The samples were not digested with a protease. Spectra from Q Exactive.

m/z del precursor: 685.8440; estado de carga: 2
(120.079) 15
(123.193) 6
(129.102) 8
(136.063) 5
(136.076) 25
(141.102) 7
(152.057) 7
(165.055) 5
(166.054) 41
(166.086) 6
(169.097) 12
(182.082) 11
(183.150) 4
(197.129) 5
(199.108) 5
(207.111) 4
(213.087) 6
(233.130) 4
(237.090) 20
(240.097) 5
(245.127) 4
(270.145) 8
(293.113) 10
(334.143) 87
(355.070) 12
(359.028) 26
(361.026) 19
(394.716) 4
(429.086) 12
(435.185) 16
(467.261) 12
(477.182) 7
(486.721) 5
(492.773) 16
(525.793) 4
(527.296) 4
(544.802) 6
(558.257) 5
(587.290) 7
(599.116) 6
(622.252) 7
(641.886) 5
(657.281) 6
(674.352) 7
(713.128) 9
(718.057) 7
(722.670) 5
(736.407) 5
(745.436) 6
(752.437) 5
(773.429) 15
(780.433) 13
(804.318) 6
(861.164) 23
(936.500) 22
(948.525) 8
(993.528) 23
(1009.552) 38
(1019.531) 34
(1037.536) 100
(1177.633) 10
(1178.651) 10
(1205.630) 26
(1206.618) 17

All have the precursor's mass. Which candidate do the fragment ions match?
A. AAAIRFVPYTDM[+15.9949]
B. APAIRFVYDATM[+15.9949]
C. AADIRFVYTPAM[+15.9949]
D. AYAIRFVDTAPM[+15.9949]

AADIRFVYTPAM[+15.9949], candidate C. b and y ion matches: 2 for A, 3 for B, 10 for C and 6 for D.

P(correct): 99%
Fragment annotation:
| m/z | ion |
|---|---|
| 120.079 | F immonium |
| 136.076 | Y immonium |
| 141.102 | int PA-CO |
| 166.054 | y1 |
| 169.097 | int PA |
| 199.108 | int TP |
| 237.090 | y2 |
| 240.097 | b3-H2O |
| 270.145 | y3-CH4SO |
| 334.143 | y3 |
| 435.185 | y4 |
| 527.296 | b5 |
| 674.352 | b6 |
| 745.436 | a7 |
| 773.429 | b7 |
| 936.500 | b8 |
| 1009.552 | a9 |
| 1019.531 | b9-H2O |
| 1037.536 | b9 |
| 1177.633 | a11 |
| 1205.630 | b11 |